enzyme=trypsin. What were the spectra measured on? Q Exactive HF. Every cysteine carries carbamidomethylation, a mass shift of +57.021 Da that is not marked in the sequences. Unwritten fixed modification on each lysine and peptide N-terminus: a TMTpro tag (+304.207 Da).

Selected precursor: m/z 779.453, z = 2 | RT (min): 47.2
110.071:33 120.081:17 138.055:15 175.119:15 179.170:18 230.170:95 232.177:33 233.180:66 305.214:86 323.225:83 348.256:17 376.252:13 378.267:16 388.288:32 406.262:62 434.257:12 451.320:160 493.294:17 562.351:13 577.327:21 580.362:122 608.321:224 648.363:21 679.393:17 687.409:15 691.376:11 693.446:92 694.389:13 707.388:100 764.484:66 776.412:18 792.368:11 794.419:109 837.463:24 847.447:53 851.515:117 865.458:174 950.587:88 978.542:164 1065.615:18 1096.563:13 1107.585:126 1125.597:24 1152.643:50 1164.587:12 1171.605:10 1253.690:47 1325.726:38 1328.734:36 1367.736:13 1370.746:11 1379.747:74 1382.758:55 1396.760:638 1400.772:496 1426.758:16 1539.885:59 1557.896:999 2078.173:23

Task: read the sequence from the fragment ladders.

The precursor ion at m/z 779.453 carries charge 2+, so its neutral mass is 1556.891 Da.

Here is the y series, read from the C-terminus and starting from water plus a proton (19.018):
y1 451.320: +432.302 = K(+304.21)
y2 580.362: +129.042 = E
y3 693.446: +113.084 = L/I
y4 764.484: +71.038 = A
y5 851.515: +87.031 = S
y6 950.587: +99.072 = V
y7 1065.615: +115.028 = D
y8 1152.643: +87.028 = S
MH+ minus the last y ion: 405.26 = T with the terminal +304.21

The b series is read from the N-terminus and starts from a proton (1.007):
b1 406.262: +405.255 = T with the terminal +304.21
b2 493.294: +87.032 = S
b3 608.321: +115.027 = D
b4 707.388: +99.067 = V
b5 794.419: +87.031 = S
b6 865.458: +71.039 = A
b7 978.542: +113.084 = L/I
b8 1107.585: +129.043 = E
The gap from the last b ion to the whole peptide (MH+, less water) is 432.30, which corresponds to K(+304.21)

The sequence assigned to this spectrum is TSDVSAIEK, and its computed mass is 1556.891 Da. These steps cannot tell L from I.

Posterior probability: 99%
Identified fragments:
mz,ion
305.214,tag ion
378.267,a1
406.262,b1
451.320,y1
493.294,b2
562.351,y2-18
580.362,y2
608.321,b3
679.393,a4
693.446,y3
707.388,b4
764.484,y4
776.412,b5-18
794.419,b5
837.463,a6
847.447,b6-18
851.515,y5
865.458,b6
950.587,y6
978.542,b7
1065.615,y7
1107.585,b8
1152.643,y8
1557.896,precursor